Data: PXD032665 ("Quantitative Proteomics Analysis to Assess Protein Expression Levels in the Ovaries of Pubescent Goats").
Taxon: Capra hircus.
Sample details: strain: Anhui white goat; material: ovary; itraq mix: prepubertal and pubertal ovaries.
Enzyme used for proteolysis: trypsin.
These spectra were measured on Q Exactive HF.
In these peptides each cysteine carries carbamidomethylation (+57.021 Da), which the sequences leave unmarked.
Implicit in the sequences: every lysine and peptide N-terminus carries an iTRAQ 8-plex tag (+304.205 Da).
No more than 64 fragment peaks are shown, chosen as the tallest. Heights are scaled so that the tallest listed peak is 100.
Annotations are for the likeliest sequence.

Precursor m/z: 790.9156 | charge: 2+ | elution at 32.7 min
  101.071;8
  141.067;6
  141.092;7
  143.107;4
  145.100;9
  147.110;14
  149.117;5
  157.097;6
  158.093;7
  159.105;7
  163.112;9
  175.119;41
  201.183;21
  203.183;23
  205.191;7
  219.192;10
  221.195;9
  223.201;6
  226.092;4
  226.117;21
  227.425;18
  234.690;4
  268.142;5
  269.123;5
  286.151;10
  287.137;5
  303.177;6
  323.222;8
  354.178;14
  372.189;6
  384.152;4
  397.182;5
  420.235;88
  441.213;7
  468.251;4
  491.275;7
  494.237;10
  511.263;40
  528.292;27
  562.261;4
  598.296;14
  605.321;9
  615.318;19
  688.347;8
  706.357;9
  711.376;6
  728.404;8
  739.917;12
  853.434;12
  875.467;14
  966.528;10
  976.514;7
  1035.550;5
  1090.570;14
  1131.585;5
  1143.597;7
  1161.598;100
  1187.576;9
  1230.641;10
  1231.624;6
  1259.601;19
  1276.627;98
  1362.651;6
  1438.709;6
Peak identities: 101.071 Q immonium, 158.093 y1-NH3, 175.119 y1, 226.117 int(PQ), 286.151 y2-NH3, 303.177 y2, 354.178 int(PQQ), 420.235 b1, 491.275 b2, 511.263 y4-NH3, 528.292 y4, 598.296 y5-NH3, 605.321 b3, 615.318 y5, 688.347 b4-H2O, 706.357 b4, 711.376 y6-NH3, 728.404 y6, 853.434 b5, 875.467 y7, 966.528 b6, 976.514 y8, 1035.550 b7-H2O, 1090.570 y9, 1143.597 y10-H2O, 1161.598 y10
What it could be:
1. N(+0.98)ANTFISPQQR, probability 0.99
Modifications: deamidation on N1; Formula: C61[13C]7H109N20[15N]O22; Theoretical neutral mass: 1579.8261 Da; Precursor mass error: -6.0 ppm; Explained intensity: 56%; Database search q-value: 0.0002; Taxon: Capra hircus; Measured neutral mass: 1579.817 Da